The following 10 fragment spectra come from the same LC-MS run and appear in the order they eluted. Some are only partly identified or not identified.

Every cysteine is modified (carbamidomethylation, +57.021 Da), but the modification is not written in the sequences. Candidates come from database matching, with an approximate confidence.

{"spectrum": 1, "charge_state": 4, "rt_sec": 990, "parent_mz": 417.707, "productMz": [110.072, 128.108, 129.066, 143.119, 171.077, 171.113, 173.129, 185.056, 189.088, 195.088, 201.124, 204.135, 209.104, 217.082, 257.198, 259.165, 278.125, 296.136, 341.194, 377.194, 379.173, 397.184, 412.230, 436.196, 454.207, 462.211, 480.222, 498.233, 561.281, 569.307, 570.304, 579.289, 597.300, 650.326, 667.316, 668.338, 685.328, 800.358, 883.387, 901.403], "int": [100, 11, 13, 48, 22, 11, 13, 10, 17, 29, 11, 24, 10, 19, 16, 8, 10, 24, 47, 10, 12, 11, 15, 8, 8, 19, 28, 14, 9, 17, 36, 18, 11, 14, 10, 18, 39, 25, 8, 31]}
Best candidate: TGHTTVAVTDDGTAHGK [high, 99%]
Modifications: none | Calculated mass: 1666.7911 Da | Matched intensity: 83% | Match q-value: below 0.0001 | Protein: Inosine-5'-monophosphate dehydrogenase (HMPREF9195_00838, A0AA87TFB7) | Residues the ladder does not order: T1-H3, G12-T13, G16-K17
Labelled peaks: 110.072 imm H, 143.119 internal VA-CO, 171.113 internal VA, 173.129 internal TV-CO, 189.088 internal TD-CO, 195.088 internal GH, 201.124 internal TV, 204.135 y2, 209.104 internal AH, 217.082 internal TD, 278.125 b3-H2O, 296.136 b3, 341.194 y3, 379.173 b4-H2O, 397.184 b4, 412.230 y4, 480.222 b5-H2O, 498.233 b5, 569.307 a6, 570.304 y6, 579.289 b6-H2O, 597.300 b6, 650.326 b7-H2O, 667.316 y7-H2O, 668.338 b7, 685.328 y7, 800.358 y8, 883.387 y9-H2O, 901.403 y9

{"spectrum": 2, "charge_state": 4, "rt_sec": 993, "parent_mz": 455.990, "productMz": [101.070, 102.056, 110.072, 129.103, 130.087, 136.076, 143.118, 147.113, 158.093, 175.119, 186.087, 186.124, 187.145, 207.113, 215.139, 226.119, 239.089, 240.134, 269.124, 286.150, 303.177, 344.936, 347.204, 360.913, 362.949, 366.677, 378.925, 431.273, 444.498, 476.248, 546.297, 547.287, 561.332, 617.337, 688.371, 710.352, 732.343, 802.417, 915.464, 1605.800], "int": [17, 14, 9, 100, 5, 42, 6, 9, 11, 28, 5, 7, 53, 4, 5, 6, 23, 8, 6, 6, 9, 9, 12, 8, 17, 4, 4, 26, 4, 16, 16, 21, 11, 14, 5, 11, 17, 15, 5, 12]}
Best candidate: IHHTNEIAQSEGATGKK [low, 60%]
Labelled peaks: 101.070 imm Q, 102.056 imm E, 110.072 imm H, 129.103 y1-H2O, 130.087 y1-NH3, 147.113 y1, 366.677 b6(2+), 561.332 y6, 732.343 b6

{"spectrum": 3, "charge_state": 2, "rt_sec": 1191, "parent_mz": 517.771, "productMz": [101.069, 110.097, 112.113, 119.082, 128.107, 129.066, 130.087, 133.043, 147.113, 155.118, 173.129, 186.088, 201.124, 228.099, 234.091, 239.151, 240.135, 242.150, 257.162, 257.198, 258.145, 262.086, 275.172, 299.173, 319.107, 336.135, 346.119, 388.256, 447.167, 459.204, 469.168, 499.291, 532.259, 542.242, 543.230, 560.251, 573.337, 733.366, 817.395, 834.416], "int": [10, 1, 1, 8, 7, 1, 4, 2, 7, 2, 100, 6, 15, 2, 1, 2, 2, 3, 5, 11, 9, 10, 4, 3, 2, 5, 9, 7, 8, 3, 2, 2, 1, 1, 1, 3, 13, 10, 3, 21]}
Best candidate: TVTCGQLQK [high, 99%]
Modifications: only the fixed ones | Calculated mass: 1033.5226 Da | Matched intensity: 80% | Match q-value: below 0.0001 | Protein: Aspartate--tRNA(Asp/Asn) ligase (aspS, A0AA87TEY6) | Residues the ladder does not order: T1-V2, G5-Q6
Labelled peaks: 130.087 y1-NH3, 133.043 imm C(cam), 147.113 y1, 173.129 a2, 186.088 internal GQ, 201.124 b2, 234.091 internal TC-CO, 242.150 internal QL, 257.162 y2-H2O, 258.145 y2-NH3, 262.086 internal TC, 275.172 y2, 299.173 internal GQL, 319.107 internal TCG, 346.119 internal CGQ, 388.256 y3, 447.167 internal TCGQ, 459.204 internal CGQL, 499.291 y4-NH3, 573.337 y5, 733.366 y6, 817.395 y7-NH3, 834.416 y7

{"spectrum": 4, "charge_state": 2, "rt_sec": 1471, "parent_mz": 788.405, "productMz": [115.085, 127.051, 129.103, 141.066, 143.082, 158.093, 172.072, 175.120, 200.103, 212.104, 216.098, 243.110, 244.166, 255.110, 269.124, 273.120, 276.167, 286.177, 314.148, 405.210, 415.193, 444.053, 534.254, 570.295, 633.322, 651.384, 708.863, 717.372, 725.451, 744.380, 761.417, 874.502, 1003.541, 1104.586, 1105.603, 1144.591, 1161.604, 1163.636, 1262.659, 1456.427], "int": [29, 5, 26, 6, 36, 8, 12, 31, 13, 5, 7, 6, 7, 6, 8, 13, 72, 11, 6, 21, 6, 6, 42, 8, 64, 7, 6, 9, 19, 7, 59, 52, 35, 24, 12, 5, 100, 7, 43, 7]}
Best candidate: AAGNTGTELKVEETR [high, 99%]
Modifications: none | Calculated mass: 1574.7900 Da | Matched intensity: 82% | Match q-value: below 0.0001 | Protein: DUF4139 domain-containing protein (HMPREF9195_00629, A0AA87TFT8) | Residues the ladder does not order: none
Labelled peaks: 115.085 a2, 143.082 b2, 158.093 y1-NH3, 172.072 internal GN, 175.120 y1, 200.103 b3, 216.098 internal NT, 243.110 internal AGN, 255.110 internal GNT-H2O, 273.120 internal GNT, 276.167 y2, 314.148 b4, 405.210 y3, 415.193 b5, 534.254 y4, 633.322 y5, 717.372 y13(2+), 761.417 y6, 874.502 y7, 1003.541 y8, 1104.586 y9, 1144.591 y10-NH3, 1161.604 y10, 1262.659 y11

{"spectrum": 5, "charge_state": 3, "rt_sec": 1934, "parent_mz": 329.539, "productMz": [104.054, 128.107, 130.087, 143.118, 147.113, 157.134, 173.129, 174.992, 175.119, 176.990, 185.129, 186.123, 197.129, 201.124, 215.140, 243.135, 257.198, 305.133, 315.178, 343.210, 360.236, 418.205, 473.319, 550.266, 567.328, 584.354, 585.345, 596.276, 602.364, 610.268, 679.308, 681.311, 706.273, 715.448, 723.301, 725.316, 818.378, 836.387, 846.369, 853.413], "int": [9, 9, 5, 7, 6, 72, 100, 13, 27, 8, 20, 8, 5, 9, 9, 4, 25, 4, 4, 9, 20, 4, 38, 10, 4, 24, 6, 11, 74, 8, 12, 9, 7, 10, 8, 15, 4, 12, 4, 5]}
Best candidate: SLAIELGKR [high, 99%]
Modifications: none | Calculated mass: 985.5920 Da | Matched intensity: 67% | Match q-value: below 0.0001 | Protein: 3-oxoacyl-[acyl-carrier-protein] reductase (HMPREF9195_00726, A0AA87NRB6) | Residues the ladder does not order: S1-L2, G7-K8
Labelled peaks: 157.134 internal LA-CO, 173.129 a2, 175.119 y1, 185.129 internal LA, 186.123 internal GK, 201.124 b2, 215.140 internal IE-CO, 243.135 internal IE, 343.210 y3-NH3, 360.236 y3, 473.319 y4, 584.354 y5-H2O, 602.364 y5, 715.448 y6

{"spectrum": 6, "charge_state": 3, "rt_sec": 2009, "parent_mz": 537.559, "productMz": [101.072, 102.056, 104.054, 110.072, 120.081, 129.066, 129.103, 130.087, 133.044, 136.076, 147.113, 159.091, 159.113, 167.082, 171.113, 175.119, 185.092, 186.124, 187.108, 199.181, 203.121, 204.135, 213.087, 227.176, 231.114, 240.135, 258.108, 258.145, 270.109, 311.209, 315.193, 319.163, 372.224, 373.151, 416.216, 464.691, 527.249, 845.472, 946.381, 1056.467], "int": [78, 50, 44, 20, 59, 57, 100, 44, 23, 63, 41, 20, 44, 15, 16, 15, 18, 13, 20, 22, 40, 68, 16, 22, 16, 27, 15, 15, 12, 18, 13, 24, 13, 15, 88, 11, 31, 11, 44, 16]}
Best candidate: GAEFNECQMQPDGK [fairly high, 90%]
Modifications: only the fixed ones | Calculated mass: 1609.6501 Da | Matched intensity: 66% | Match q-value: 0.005 | Protein: DUF5640 domain-containing protein (HMPREF9195_00540, A0AA87TFS2) | Residues the ladder does not order: G1-A2, F4-Q10
Labelled peaks: 101.072 a2, 102.056 imm E, 104.054 imm M, 120.081 imm F, 129.066 b2, 129.103 y1-H2O, 130.087 y1-NH3, 133.044 imm C(cam), 147.113 y1, 185.092 internal PD-CO, 186.124 y2-H2O, 187.108 y2-NH3, 204.135 y2, 213.087 internal PD, 258.108 b3, 270.109 internal PDG, 319.163 y3, 416.216 y4, 527.249 y5-NH3, 946.381 y8-NH3

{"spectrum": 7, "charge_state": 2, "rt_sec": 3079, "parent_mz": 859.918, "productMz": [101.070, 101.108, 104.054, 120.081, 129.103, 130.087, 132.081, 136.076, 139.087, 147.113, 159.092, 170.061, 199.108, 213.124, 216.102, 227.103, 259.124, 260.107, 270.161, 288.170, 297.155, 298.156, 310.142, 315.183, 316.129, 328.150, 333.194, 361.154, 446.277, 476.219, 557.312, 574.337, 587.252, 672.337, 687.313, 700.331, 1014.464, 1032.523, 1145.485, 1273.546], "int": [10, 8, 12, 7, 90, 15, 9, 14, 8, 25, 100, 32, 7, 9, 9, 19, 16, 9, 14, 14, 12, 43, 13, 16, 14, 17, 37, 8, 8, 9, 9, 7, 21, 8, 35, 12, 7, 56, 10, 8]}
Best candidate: KWEAGDPETMQLWK [high, 99%]
Modifications: none | Calculated mass: 1717.8134 Da | Matched intensity: 78% | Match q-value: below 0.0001 | Protein: Arginine--tRNA ligase (argS, A0AA87TEW0) | Residues the ladder does not order: K1-W2, E3-D6, P7-T9
Labelled peaks: 101.070 imm Q, 101.108 a1, 104.054 imm M, 129.103 y1-H2O, 130.087 y1-NH3, 147.113 y1, 159.092 imm W, 199.108 internal PE-CO, 227.103 internal PE, 260.107 internal MQ, 298.156 b2-NH3, 310.142 internal PET-H2O, 315.183 b2, 316.129 internal WE, 328.150 internal PET, 333.194 y2, 361.154 internal TMQ, 446.277 y3, 557.312 y4-NH3, 574.337 y4, 587.252 internal PETMQ, 687.313 b6, 700.331 internal PETMQL, 1014.464 b9, 1032.523 y8, 1273.546 b11

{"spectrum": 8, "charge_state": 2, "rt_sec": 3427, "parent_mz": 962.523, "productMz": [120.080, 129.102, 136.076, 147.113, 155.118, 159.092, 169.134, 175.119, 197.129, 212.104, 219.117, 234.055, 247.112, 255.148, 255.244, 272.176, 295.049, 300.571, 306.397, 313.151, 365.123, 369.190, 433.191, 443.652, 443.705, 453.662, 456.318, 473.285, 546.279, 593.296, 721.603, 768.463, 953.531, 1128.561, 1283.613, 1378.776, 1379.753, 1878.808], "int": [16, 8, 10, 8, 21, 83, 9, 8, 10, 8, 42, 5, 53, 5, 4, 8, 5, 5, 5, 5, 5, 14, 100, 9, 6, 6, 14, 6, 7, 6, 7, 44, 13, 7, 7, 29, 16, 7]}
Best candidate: M(ox)VWIPVTQGGAPNTPLVK [fairly high, 90%]
Modifications: oxidation on M1 | Calculated mass: 1923.0288 Da | Matched intensity: 68% | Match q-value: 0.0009 | Protein: Ion-translocating oxidoreductase complex subunit C (rnfC, A0AA87NSQ2) | Residues the ladder does not order: M1-V2, P5-A11, P12-T14, P15-V17
Labelled peaks: 129.102 y1-H2O, 147.113 y1, 159.092 imm W, 169.134 internal PV-CO, 197.129 internal PV, 212.104 internal PN, 219.117 a2, 247.112 b2, 313.151 internal PNT, 433.191 b3, 456.318 y4, 546.279 b4, 768.463 y7, 1378.776 y14

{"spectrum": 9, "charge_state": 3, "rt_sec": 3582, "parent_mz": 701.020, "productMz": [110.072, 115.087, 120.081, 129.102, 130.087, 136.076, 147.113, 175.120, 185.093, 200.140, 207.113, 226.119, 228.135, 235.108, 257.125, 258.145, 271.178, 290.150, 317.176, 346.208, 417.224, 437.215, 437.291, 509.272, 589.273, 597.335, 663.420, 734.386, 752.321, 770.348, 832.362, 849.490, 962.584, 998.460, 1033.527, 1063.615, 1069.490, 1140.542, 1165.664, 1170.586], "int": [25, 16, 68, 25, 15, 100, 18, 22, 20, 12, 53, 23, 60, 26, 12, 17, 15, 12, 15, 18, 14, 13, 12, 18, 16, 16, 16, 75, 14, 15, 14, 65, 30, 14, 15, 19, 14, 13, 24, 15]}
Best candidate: GGIAAFVDAEHALDPQYAQK [fairly high, 90%]
Modifications: none | Calculated mass: 2100.0276 Da | Matched intensity: 61% | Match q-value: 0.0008 | Protein: Protein RecA (recA, A0AA87NQ37) | Residues the ladder does not order: G1-I3, A4-E10, A12-D14, P15-Q16, A18-Q19
Labelled peaks: 110.072 imm H, 120.081 imm F, 129.102 y1-H2O, 130.087 y1-NH3, 136.076 imm Y, 147.113 y1, 200.140 a3, 207.113 internal YA-CO, 226.119 internal PQ, 228.135 b3, 235.108 internal YA, 258.145 y2-NH3, 290.150 internal AAF, 346.208 y3, 437.215 internal HALD, 509.272 y4, 734.386 y6, 1033.527 y9, 1170.586 y10

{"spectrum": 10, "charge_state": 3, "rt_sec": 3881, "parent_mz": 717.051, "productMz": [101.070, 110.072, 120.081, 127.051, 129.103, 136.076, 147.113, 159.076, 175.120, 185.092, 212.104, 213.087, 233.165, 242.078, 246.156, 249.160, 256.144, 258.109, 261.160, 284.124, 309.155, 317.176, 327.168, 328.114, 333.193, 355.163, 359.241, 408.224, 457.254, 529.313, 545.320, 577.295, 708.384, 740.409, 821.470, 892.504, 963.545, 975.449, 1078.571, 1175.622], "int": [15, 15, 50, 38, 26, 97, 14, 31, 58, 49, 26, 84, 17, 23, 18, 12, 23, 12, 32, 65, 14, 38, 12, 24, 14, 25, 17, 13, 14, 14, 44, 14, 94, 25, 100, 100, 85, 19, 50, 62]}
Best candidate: SAEIDLPSQAIGQVPNPVWK [fairly high, 90%]
Modifications: none | Calculated mass: 2148.1215 Da | Matched intensity: 9% | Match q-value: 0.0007 | Protein: Penicillin-binding protein 2 (HMPREF9195_02178, A0AA87NNA6) | Residues the ladder does not order: S1-A2, E3-V14, P15-N16, P17-V18
Labelled peaks: 101.070 imm Q, 129.103 y1-H2O, 147.113 y1, 159.076 b2, 333.193 y2, 529.313 y4, 740.409 y6
Further peaks fit a co-eluting peptide: GSDPDAALYWLAR (2+, m/z 717.86): 175.120 y1, 246.156 y2, 359.241 y3, 545.320 y4, 708.384 y5, 821.470 y6, 892.504 y7, 963.545 y8, 1078.571 y9, 1175.622 y10

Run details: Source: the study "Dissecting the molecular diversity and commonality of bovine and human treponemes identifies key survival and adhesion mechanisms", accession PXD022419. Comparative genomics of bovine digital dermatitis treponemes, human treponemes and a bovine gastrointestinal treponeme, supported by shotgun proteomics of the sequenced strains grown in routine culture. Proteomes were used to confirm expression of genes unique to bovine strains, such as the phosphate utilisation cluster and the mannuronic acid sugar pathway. Digestion: trypsin. Run on Q Exactive.